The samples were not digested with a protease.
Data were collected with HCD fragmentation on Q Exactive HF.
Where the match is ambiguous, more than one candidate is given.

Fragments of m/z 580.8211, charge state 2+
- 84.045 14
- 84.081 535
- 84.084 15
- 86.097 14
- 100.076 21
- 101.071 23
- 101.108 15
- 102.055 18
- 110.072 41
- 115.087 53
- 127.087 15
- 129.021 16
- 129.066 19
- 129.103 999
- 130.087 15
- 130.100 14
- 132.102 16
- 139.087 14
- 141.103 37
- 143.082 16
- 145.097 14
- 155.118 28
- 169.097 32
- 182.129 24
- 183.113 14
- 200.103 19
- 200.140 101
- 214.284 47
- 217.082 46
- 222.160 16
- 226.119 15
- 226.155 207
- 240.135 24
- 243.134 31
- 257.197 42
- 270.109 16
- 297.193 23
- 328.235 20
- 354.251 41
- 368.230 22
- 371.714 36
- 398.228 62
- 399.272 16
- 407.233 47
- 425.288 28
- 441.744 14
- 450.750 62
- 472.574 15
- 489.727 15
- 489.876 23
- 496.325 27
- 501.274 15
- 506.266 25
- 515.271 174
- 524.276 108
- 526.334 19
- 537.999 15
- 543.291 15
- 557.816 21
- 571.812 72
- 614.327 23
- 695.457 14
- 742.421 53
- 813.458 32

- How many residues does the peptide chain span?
  Its length is 10 residues.

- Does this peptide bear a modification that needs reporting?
  No, nothing to report.

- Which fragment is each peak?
  84.05: immonium E-H2O
84.08: immonium K-NH3
86.10: immonium L/I
101.11: immonium K
102.06: immonium E
132.10: y1
243.13: y2-H2O
371.71: b6++
398.23: b7-H2O++
407.23: b7++
441.74: b8-H2O++
450.75: b8++
506.27: b9-H2O++
515.27: b9++
543.29: b4
571.81: precursor-H2O++
614.33: b5
742.42: b6
813.46: b7

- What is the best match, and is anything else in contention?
  * REEKAKASEL (prob. 99%)